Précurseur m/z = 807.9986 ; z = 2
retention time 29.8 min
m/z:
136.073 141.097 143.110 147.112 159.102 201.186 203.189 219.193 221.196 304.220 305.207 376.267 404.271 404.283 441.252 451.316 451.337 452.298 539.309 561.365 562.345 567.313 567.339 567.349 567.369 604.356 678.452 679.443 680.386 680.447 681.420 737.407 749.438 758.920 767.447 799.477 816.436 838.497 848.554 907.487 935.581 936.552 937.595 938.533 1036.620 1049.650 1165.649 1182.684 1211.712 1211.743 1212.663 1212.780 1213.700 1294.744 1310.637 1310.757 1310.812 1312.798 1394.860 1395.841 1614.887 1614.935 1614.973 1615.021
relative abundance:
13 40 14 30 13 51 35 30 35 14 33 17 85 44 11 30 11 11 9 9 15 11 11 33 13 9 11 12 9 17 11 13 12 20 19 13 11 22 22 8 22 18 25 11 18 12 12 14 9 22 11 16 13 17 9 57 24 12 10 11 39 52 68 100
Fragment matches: 451.316 = y1 +K(+304.21) | 678.452 = y3 +VQ | 848.554 = y5 +AV | 935.581 = y6 +S | 1211.743 = y8 +YL | 404.283 = b1 +(+304.21)-V | 567.349 = b2 +Y | 680.447 = b3 +L | 767.447 = b4 +S | 838.497 = b5 +A | 937.595 = b6 +V | 1036.620 = b7 +V | 561.365 = y2-18 | 562.345 = y2-17 | 749.438 = b4-18 | 799.477 = precursor-17(2+) | 1615.021 = precursor | 136.073 = imm Y
Best candidate: (+304.21)-VYLSAVVQK(+304.21) (0.99)
Modifications: an iTRAQ 8-plex tag on the N-terminus and an iTRAQ 8-plex tag on K9 | Formula: C61[13C]14H127N17[15N]2O19 | Theoretical neutral mass: 1613.9966 Da | Error: -8.6 ppm | From protein: Phosphoenolpyruvate synthase (TEU_06000, A0A097QTV2) | Position in protein: 187-195 | Species: Thermococcus eurythermalis | Order taken from the database: none

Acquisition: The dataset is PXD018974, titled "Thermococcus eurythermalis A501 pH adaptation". The sample originates from Thermococcus eurythermalis. The sample: strain: A501; material: cells; medium: Thermococcales rich medium; time: mid-exponential phase; mixed conditions: pH 4, pH 7 (control), pH 9; genome: CP008887-CP008888. The proteins underwent trypsin digestion. MS instrument: TripleTOF 5600.